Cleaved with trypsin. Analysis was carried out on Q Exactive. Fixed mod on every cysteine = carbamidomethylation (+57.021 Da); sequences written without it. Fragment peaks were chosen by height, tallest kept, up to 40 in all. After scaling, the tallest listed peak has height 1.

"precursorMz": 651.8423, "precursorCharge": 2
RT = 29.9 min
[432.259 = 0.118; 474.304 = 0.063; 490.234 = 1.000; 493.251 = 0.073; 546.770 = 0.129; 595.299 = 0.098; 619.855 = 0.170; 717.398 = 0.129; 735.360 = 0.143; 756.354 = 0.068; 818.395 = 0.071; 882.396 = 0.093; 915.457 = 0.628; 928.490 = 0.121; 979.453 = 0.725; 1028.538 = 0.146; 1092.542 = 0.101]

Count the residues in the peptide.
It has 12 residues.

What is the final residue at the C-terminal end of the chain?
Arginine [R].

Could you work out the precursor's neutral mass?
Neutral mass: 1301.670 Da; formula: (m/z − 1.00728) × 2.

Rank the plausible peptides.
{"LPLPM[Oxidation]STDVASR": "99%"}

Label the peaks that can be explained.
432.259  y4
490.234  y9²⁺
546.770  y10²⁺
595.299  y11²⁺
735.360  y7
882.396  y8
915.457  y9-CH4SO
979.453  y9
1028.538  y10-CH4SO
1092.542  y10

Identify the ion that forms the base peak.
m/z 490.234 is labelled y9²⁺, which refers to the last 9 residues (PMSTDVASR), charge 2+.